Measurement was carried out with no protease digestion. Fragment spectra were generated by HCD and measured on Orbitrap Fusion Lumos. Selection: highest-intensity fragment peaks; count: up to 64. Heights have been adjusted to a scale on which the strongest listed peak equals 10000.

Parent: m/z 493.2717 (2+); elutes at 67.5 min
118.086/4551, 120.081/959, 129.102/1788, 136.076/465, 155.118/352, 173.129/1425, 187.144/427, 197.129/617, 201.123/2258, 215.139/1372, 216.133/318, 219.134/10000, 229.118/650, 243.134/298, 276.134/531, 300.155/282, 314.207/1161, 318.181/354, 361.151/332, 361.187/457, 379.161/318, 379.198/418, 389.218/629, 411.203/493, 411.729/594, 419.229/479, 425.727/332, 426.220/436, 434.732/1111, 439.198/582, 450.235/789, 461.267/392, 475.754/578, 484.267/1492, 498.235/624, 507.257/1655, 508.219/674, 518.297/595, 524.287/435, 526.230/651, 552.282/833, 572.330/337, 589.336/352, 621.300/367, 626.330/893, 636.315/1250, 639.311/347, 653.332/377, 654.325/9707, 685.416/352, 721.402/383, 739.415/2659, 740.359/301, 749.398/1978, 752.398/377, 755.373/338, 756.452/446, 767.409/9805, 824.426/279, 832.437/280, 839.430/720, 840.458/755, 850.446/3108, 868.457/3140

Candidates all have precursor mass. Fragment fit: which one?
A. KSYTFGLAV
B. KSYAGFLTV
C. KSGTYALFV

Candidate B, KSYAGFLTV. Matched fragment ions of the b and y series: 5 for A, 10 for B and 5 for C.

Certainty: 0.99
Fragment matches: {"118.086": "y_1", "120.081": "F immonium", "136.076": "Y immonium", "187.144": "LT-28 internal", "197.129": "LT-18 internal", "201.123": "y_2-18", "215.139": "LT internal", "216.133": "b_2", "219.134": "y_2", "276.134": "AGF internal", "314.207": "y_3-18", "318.181": "GFL internal", "361.187": "b_3-18", "379.161": "SYAG internal", "379.198": "b_3", "389.218": "AGFL internal", "419.229": "GFLT internal", "425.727": "b_8-18^2", "426.220": "b_8-17^2", "434.732": "b_8^2", "439.198": "YAGF internal", "450.235": "b_4", "484.267": "parent-18^2", "507.257": "b_5", "518.297": "y_5-18", "589.336": "y_6-18", "626.330": "a_6", "636.315": "b_6-18", "654.325": "b_6", "739.415": "a_7", "749.398": "b_7-18", "752.398": "y_7-18", "767.409": "b_7", "839.430": "y_8-18", "840.458": "a_8", "850.446": "b_8-18", "868.457": "b_8"}